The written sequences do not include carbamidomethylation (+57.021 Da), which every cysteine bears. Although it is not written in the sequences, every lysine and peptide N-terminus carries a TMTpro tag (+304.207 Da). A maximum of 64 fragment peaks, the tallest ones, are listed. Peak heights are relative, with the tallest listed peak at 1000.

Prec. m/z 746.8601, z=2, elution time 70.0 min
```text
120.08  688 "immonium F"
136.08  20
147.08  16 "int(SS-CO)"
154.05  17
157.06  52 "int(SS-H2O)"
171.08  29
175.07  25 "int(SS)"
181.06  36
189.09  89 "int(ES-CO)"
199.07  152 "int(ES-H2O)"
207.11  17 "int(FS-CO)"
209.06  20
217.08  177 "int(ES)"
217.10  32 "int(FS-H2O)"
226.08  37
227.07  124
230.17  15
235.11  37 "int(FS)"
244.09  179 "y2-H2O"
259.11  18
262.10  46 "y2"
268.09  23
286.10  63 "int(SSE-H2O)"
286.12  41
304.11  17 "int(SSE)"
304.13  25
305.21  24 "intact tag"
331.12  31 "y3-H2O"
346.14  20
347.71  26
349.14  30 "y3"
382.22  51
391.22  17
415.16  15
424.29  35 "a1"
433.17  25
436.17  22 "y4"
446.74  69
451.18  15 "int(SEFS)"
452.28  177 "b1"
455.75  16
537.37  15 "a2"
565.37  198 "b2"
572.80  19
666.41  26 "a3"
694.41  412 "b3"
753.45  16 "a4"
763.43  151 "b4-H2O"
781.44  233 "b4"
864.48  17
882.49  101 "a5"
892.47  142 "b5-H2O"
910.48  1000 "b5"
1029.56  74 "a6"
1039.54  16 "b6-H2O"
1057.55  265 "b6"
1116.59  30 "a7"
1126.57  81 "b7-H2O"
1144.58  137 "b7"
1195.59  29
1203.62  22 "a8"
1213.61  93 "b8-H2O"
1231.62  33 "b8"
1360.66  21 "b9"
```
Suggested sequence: FLESEFSSEN - very strong
PTMs: only the fixed ones
Formula: C60[13C]7H98N12[15N]2O24
Precursor error: +0.2 ppm
Matched intensity: 88%
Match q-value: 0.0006
Measured neutral mass: 1491.706 Da
Cleavage: one end was not made by the enzyme
Residues whose order the peaks leave open: none

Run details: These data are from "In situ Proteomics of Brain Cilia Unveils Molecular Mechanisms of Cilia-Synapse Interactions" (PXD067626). The biological material was derived from Mus musculus. Sample conditions: extract: streptavidin-enriched biotinylated proteins; fraction: fraction 3. Digest: trypsin. Peptide fragmentation: HCD.